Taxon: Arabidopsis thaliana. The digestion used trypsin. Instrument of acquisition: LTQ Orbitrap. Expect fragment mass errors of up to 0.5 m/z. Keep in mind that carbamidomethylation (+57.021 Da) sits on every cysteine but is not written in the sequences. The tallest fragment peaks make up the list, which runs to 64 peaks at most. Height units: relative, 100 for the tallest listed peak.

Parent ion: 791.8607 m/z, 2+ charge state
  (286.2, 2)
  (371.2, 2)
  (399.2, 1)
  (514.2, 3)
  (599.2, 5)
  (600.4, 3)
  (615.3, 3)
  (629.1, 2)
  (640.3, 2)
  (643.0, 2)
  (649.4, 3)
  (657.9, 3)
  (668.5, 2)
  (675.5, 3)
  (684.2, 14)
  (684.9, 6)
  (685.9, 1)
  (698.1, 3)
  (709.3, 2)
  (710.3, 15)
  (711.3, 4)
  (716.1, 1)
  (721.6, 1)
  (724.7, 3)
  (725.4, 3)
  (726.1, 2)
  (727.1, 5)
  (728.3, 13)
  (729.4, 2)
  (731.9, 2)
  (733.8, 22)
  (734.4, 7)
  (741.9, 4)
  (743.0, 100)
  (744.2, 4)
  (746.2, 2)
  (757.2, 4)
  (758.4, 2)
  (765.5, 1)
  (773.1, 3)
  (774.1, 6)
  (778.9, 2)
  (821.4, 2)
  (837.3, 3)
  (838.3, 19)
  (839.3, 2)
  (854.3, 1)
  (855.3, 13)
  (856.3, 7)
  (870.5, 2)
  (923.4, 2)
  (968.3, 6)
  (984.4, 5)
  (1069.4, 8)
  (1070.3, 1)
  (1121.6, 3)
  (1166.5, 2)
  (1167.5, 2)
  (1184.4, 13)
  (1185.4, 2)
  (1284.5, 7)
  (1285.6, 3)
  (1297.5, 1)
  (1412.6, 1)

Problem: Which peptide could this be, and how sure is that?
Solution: GLDIDTIQQHYT[Phospho]V - high

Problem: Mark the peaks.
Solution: 743.0: parent-H3PO4++, 733.8: b12++, 838.3: b8-H2O or y6-NH3, 710.3: b7-H2O, 684.2: b12-H3PO4++, 728.3: b7, 855.3: y6, 1184.4: y9, 1069.4: y8, 856.3: b8, 1284.5: b11, 968.3: y7, 599.2: y4, 727.1: y5, 984.4: b9, 711.3: b7-H2O isotope, 757.2: y6-H3PO4, 1121.6: b10, 615.3: b6, 837.3: y6-H2O, 657.9: y11-H3PO4++, 1285.6: b11 isotope, 649.4: y10++, 514.2: b5, 1166.5: y9-H2O, 371.2: a4, 1185.4: y9 isotope, 629.1: y5-H3PO4, 758.4: y6-H3PO4 isotope, 729.4: b7 isotope, 1167.5: y9-H2O isotope, 1070.3: y8 isotope

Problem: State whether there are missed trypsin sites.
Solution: No missed sites.